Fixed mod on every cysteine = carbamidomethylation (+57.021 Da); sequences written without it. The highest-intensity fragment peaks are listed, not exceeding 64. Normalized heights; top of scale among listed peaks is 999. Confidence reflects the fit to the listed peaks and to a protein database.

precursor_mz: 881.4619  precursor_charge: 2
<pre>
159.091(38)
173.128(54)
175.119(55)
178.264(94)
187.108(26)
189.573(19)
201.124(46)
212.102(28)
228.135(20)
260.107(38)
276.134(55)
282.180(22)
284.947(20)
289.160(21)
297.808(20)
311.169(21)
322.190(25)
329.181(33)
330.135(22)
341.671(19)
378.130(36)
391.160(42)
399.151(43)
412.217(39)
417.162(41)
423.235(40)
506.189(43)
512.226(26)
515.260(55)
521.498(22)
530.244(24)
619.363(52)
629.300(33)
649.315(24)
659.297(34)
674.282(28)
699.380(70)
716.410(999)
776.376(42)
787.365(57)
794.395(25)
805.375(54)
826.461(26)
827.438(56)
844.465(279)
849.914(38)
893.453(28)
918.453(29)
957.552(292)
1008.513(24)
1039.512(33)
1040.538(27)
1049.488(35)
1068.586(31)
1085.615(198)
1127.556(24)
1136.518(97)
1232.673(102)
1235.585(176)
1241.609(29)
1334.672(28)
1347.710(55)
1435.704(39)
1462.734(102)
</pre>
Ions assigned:
173.13 → a2
175.12 → y1
187.11 → SV internal
201.12 → b2
276.13 → FQ internal
282.18 → b3-H2O
322.19 → y2
378.13 → DDF internal
391.16 → DFQ internal
417.16 → SVDD internal
423.24 → y3
506.19 → DDFQ internal
512.23 → b5-H2O
530.24 → b5
619.36 → y5
659.30 → b6-H2O
699.38 → y6-NH3
716.41 → y6
787.37 → b7-H2O
805.38 → b7
826.46 → y7-H2O
827.44 → y7-NH3
844.47 → y7
918.45 → b8
957.55 → y8
1068.59 → y9-NH3
1085.62 → y9
1232.67 → y10
1347.71 → y11
1462.73 → y12
Shortlist:
1. LSVDDFQLQPPVTFR (confidence 99%)
PTMs: none
Share of listed intensity explained: 70%
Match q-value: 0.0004
Protein: Nucleoplasmin-3 (Npm3, Q9CPP0)
Residues: 109-123
Taxon: Mus musculus
Peptide ends: one end was not made by the enzyme

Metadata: This one is from Mus musculus. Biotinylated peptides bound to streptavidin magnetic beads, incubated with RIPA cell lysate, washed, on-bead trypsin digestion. The digest was prepared with trypsin. Data were collected on Orbitrap Fusion Lumos. Fragments with a clear isotope pattern were recalculated as singly charged ions.